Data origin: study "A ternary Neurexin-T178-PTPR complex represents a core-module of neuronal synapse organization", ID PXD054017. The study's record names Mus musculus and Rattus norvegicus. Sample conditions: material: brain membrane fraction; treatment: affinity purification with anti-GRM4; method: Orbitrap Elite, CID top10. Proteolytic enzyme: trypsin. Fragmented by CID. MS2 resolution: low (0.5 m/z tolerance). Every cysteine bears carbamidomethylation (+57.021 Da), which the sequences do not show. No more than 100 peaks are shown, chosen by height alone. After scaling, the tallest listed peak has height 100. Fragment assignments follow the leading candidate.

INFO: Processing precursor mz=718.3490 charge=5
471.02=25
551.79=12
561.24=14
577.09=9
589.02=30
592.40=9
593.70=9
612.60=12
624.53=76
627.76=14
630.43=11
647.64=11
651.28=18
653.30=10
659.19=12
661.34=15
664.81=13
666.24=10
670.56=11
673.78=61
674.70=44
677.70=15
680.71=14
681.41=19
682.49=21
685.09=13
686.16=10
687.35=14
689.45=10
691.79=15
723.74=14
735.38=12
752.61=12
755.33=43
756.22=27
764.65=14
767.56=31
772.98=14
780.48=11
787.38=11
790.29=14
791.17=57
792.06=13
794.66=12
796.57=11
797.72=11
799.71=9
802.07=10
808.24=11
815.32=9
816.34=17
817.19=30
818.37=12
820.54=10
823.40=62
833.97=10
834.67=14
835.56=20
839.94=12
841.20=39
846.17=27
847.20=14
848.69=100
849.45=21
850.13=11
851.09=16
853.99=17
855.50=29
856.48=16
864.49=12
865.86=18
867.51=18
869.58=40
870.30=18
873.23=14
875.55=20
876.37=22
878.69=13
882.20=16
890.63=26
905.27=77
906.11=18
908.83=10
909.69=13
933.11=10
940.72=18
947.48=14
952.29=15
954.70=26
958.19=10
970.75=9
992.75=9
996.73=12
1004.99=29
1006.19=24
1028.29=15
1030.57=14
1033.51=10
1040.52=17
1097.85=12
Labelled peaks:
ion	m/z
y5	651.28
y7 +AL	835.56
y11 2+	624.53
y13 2+ +VY	755.33
y14 2+ +A	791.17
y15 2+ +D	848.69
y16 2+ +I	905.27
y17 2+ +V	954.70
y18 2+ +F	1028.29
y22 3+	823.40
b7	735.38
b8 +E	864.49
b14 2+	767.56
b15 2+ +F	841.20
b16 2+ +V	890.63
Leading candidate: IGQDSAYEQEGKVQFVIDAVYAM(ox)GHALHAMHR [moderate] or IGQDSAYEQEGKVQFVIDAVYAMGHALHAM(ox)HR [very weak]
These differ only in where the modification sits.
Precursor neutral mass: 3586.709 Da